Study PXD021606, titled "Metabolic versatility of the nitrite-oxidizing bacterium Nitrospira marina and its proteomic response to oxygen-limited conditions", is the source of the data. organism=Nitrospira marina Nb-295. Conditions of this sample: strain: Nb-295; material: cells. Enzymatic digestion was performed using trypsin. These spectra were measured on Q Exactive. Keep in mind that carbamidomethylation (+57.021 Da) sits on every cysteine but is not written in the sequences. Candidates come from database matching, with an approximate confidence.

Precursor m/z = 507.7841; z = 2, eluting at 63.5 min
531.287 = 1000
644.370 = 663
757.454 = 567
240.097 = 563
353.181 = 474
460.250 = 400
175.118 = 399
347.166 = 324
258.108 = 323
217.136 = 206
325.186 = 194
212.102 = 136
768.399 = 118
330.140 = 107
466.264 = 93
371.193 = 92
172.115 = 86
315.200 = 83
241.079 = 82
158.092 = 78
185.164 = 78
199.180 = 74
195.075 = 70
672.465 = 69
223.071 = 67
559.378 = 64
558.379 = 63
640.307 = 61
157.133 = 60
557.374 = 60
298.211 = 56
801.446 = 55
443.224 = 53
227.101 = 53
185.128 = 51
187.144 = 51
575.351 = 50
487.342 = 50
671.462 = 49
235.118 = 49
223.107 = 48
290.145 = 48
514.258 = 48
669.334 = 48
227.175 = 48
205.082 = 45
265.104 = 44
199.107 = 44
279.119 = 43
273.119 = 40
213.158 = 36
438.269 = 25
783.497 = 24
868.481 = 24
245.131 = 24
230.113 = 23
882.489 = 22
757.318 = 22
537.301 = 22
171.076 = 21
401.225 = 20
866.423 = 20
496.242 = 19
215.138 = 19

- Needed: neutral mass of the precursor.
  1013.554 Da. Working: subtract the proton mass 1.00728 from the m/z, then multiply by 2.

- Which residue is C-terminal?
  The residue is arginine (R).

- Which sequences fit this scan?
  - EQLLAIGDR, 99%

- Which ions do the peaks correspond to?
  157.133 -> LA-CO internal, 158.092 -> y1-NH3, 175.118 -> y1, 185.128 -> LA internal, 199.180 -> LL-CO internal, 227.175 -> LL internal, 230.113 -> a2, 240.097 -> b2-H2O, 241.079 -> b2-NH3, 258.108 -> b2, 273.119 -> y2-NH3, 290.145 -> y2, 298.211 -> LLA internal, 330.140 -> y3-NH3, 347.166 -> y3, 353.181 -> b3-H2O, 371.193 -> b3, 443.224 -> y4-NH3, 460.250 -> y4, 466.264 -> b4-H2O, 514.258 -> y5-NH3, 531.287 -> y5, 537.301 -> b5-H2O, 644.370 -> y6, 757.454 -> y7, 868.481 -> y8-NH3

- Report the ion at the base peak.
  Assignment for m/z 531.287: y5, i.e. the last 5 residues (AIGDR), charge 1+.

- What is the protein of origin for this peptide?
  NADH-quinone oxidoreductase subunit I (nuoI, A0A0K2G8Q5, Nitrospira moscoviensis), residues 143 to 151.

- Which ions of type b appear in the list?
  b2 and b3.

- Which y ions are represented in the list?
  y1, y2, y3, y4, y5, y6 and y7.